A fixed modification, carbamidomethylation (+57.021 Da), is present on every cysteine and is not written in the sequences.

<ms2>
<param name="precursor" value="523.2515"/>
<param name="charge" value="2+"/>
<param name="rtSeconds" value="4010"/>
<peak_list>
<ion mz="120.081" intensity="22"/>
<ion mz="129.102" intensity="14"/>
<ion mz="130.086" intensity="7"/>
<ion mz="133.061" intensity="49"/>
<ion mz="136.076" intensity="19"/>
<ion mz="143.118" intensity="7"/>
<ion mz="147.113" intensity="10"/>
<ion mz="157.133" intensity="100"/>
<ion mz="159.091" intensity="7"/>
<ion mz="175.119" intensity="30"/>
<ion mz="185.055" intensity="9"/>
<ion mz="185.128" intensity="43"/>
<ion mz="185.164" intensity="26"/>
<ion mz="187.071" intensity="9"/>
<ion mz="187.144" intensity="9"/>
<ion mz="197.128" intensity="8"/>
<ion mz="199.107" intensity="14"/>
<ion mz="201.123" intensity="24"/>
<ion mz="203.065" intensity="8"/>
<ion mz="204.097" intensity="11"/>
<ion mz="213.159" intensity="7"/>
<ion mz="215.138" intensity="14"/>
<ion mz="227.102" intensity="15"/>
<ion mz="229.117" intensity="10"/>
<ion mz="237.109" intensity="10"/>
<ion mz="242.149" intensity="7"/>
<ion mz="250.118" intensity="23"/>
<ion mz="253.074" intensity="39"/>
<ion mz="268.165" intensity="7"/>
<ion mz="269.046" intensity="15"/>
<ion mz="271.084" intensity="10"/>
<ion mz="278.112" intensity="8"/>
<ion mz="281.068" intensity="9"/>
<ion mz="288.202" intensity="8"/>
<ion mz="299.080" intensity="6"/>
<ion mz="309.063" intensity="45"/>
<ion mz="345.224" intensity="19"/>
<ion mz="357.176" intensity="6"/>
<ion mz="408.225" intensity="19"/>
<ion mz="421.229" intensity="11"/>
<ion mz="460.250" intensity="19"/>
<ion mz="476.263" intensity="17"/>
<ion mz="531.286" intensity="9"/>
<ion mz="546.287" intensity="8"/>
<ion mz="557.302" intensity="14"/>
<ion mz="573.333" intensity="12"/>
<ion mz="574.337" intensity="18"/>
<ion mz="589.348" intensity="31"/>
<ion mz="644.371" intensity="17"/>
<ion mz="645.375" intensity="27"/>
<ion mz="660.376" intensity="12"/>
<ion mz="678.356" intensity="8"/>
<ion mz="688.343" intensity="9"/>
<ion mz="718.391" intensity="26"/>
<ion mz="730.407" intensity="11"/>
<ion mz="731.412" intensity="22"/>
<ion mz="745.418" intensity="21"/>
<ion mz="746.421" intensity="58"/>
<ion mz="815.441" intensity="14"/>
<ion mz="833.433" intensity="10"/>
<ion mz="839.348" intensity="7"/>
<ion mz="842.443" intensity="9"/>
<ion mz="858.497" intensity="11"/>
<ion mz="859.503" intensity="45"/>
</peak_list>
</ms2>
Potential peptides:
  DDPELMLGR [probable]
Monoisotopic mass: 1044.4910 Da
Intensity explained: 14%
Cleavages seen: 6 of 8
Organism: Homo sapiens
Observed mass: 1044.488 Da
Stretches of unproven order: L7-G8
Fragment annotation: {"175.119": "y1", "203.065": "a2", "345.224": "y3", "408.225": "y7 2+", "476.263": "y4", "589.348": "y5", "718.391": "y6", "815.441": "y7"}
Likely co-fragmented peptide: AIITALGVER/2 at m/z 521.81, with b2 185.128, y4 460.250, y5 573.333, y6 644.371, y7 745.418, y8 858.497

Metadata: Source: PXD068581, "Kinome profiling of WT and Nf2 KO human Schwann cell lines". Source organism: Homo sapiens. Experimental condition: strain: hTERT ipn02.3 2lambda Schwann cell line; material: cultured Schwann cells; genotype: NF2 knockout; clone: NF2 knockout clone 3; medium: DMEM with 10% fetal bovine serum; extract: multiplexed kinase inhibitor bead (MIB) enrichment. Digestion was done with trypsin. Instrument and fragmentation method: Q Exactive HF, HCD.